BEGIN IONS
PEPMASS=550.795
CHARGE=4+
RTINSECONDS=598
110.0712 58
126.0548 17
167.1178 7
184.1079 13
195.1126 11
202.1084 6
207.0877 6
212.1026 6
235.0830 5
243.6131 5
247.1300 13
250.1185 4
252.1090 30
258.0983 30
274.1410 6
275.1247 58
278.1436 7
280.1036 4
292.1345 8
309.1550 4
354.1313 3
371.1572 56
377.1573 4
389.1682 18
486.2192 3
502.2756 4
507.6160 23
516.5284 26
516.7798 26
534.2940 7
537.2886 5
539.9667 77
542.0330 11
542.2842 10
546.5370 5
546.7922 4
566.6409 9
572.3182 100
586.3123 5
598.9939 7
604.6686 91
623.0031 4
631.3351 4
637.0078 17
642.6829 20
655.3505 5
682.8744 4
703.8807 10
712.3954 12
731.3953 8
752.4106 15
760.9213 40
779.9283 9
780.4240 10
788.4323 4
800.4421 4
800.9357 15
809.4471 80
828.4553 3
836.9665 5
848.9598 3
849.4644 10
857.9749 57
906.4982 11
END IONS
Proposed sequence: HHNPPPPPPRPPHRPQWR
Confidence in the match: 90%
Formula: C101H146N36O21
Monoisotopic mass: 2199.1463 Da
Intensity explained: 81%
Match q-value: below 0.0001
Species: Akkermansia muciniphila
Residues the ladder does not order: P8-R10, P11-R14, P15-R18
Annotated peaks:
- 586.31: y4
- 537.29: y8++
- 712.40: y11++
- 760.92: y12++
- 507.62: y12+++
- 809.45: y13++
- 539.97: y13+++
- 857.97: y14++
- 572.32: y14+++
- 906.50: y15++
- 604.67: y15+++
- 642.68: y16+++
- 516.53: y17++++
- 275.12: b2
- 389.17: b3
- 486.22: b4
- 243.61: b4++
- 655.35: y10-NH3++
- 703.88: y11-NH3++
- 752.41: y12-NH3++
- 800.94: y13-NH3++
- 849.46: y14-NH3++
- 371.16: b3-H2O
- 247.13: a2
- 546.54: precursor-NH3++++
- 167.12: int. PP-CO
- 184.11: int. NP-CO
- 195.11: int. PP
- 212.10: int. NP
- 252.11: int. HN
- 309.16: int. NPP
- 110.07: imm(H)
- 516.78: y17++++ iso1
- 546.79: precursor-NH3++++ iso1

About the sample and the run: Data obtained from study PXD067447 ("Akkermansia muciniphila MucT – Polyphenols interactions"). This sample is of Akkermansia muciniphila ATCC BAA-835 origin. Conditions of this sample: strain: MucT (ATCC BAA-835); material: cells; medium: basal medium; treatment: vehicle control; time: 12 h. Enzymatic digestion was performed using trypsin. Note that the data were acquired on Orbitrap Exploris 480 with HCD fragmentation.